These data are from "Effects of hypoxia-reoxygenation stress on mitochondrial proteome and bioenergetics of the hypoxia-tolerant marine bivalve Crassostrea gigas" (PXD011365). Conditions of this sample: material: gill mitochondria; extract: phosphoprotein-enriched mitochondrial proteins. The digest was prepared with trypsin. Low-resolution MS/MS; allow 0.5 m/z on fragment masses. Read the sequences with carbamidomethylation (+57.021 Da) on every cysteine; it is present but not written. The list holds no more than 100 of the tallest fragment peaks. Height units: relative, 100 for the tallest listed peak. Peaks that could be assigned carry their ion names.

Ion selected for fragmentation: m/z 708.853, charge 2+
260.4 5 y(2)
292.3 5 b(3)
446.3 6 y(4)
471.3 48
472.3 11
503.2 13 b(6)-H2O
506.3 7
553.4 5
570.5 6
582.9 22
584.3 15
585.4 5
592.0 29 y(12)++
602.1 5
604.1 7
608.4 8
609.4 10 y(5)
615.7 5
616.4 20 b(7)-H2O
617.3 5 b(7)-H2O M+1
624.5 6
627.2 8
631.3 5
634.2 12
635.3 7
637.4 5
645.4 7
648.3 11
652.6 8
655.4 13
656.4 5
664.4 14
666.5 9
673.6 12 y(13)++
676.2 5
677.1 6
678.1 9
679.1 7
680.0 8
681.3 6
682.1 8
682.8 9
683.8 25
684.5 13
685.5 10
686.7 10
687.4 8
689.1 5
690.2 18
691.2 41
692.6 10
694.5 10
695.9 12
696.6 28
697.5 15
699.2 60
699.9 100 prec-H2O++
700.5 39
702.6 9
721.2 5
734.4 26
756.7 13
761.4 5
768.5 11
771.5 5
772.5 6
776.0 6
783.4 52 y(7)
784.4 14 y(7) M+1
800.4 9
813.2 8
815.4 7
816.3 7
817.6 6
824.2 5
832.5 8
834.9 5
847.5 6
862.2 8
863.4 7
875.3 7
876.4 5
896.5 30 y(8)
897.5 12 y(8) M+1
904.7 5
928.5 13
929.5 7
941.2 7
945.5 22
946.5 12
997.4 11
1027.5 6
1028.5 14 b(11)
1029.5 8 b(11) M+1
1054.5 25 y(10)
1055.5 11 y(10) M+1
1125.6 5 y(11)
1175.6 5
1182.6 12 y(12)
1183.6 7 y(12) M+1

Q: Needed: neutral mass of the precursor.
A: Taking the proton mass 1.00728 off the m/z and then multiplying by 2 gives 1415.691 Da.

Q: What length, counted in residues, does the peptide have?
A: The peptide is 14 residues long.

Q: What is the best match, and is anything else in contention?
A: AYGAGTLSSYGELK
Posterior probability: 99%
Other possibilities: none in contention

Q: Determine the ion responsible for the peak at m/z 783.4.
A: The ion y(7) accounts for m/z 783.4: the last 7 residues (SSYGELK), charge 1+.

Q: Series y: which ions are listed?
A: y2, y4, y5, y7, y8, y10, y11, y12 and y13.